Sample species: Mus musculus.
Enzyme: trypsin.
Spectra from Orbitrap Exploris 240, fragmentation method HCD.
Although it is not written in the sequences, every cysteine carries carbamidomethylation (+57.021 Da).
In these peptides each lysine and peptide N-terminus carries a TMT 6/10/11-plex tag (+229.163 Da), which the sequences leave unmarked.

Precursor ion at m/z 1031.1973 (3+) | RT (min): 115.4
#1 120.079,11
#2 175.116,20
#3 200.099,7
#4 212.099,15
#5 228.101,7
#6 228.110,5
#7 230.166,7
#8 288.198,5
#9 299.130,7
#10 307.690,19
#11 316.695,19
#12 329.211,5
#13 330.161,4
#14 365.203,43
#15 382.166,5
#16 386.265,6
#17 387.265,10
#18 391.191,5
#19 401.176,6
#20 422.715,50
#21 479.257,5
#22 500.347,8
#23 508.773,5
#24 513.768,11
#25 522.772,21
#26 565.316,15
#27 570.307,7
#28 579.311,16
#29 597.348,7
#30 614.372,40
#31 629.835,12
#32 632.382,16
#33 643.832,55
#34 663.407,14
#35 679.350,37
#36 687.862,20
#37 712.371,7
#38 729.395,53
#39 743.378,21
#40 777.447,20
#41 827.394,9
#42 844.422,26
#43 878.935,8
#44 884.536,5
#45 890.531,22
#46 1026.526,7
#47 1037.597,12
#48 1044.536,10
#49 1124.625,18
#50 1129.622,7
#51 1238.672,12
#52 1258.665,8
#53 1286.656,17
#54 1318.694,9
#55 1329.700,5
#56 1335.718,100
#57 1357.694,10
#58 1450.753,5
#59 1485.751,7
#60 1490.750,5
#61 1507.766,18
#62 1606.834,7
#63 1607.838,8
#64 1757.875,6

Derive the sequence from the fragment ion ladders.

The precursor's neutral mass is 3090.570 Da, given m/z 1031.1973 and charge 3+.

y series, read from the C-terminus, starting from water plus a proton (19.018):
y1 175.116: +156.098 = R
y2 288.198: +113.082 = L/I
y3 387.265: +99.067 = V
y4 500.347: +113.082 = L/I
y5 663.407: +163.060 = Y
y6 777.447: +114.040 = N
y7 890.531: +113.084 = L/I
y8 1037.597: +147.066 = F
y9 1124.625: +87.028 = S
y10 1238.672: +114.047 = N
y11 1335.718: +97.046 = P
y12 1450.753: +115.035 = D
y13 1507.766: +57.013 = G
y14 1606.834: +99.068 = V
Between the last y ion and the whole peptide (MH+): 1484.74 = an unresolved gap

Starting from a proton (1.007), the b series reads from the N-terminus:
b1 386.265: +385.258 = R with the terminal +229.16
b3 614.372: +228.107 = perhaps D + L/I, or E + V, or M + P (order unknown)
b4 729.395: +115.023 = perhaps D
b5 844.422: +115.027 = D
b7 1044.536: +200.114 = perhaps L/I + S, or T + V (order unknown)
b9 1286.656: +242.120 = perhaps E + L/I, or N + Q (order unknown)
b10 1357.694: +71.038 = A
b11 1485.751: +128.057 = Q

From these steps alone: R<gap 228.107><gap 115.023>D<gap 200.114><gap 242.120>AQVGDPNSFLNYLVLR. Any L could be I.

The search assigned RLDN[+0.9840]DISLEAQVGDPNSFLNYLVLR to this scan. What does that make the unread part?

LD weighs 228.111, for the gap of 228.107.
N[+0.9840] weighs 115.027, for the gap of 115.023.
IS weighs 200.116, for the gap of 200.114.
LE weighs 242.127, for the gap of 242.120.
Its calculated mass is 3090.619 Da, and the precursor gives 3090.570.

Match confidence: 0.99
Fragment assignments: 175.116: y1, 288.198: y2, 387.265: y3, 500.347: y4, 663.407: y5, 777.447: y6, 890.531: y7, 1037.597: y8, 1124.625: y9, 1238.672: y10, 1335.718: y11, 1450.753: y12, 1507.766: y13, 1606.834: y14, 386.265: b1, 614.372: b3, 307.690: b3++, 729.395: b4, 365.203: b4++, 844.422: b5, 422.715: b5++, 479.257: b6++, 1044.536: b7, 522.772: b7++, 579.311: b8++, 1286.656: b9, 643.832: b9++, 1357.694: b10, 679.350: b10++, 1485.751: b11, 743.378: b11++, 878.935: b14++, 1318.694: y11-NH3, 1490.750: y13-NH3, 597.348: b3-NH3, 712.371: b4-NH3, 827.394: b5-NH3, 1026.526: b7-H2O, 513.768: b7-H2O++, 570.307: b8-H2O++, 1258.665: a9, 1329.700: a10, 200.099: AQ internal, 212.099: PN internal, 299.130: PNS internal, 330.161: SLE internal, 391.191: LNY internal, 120.079: immonium F, 230.166: cleaved tag, 1607.838: y14 13C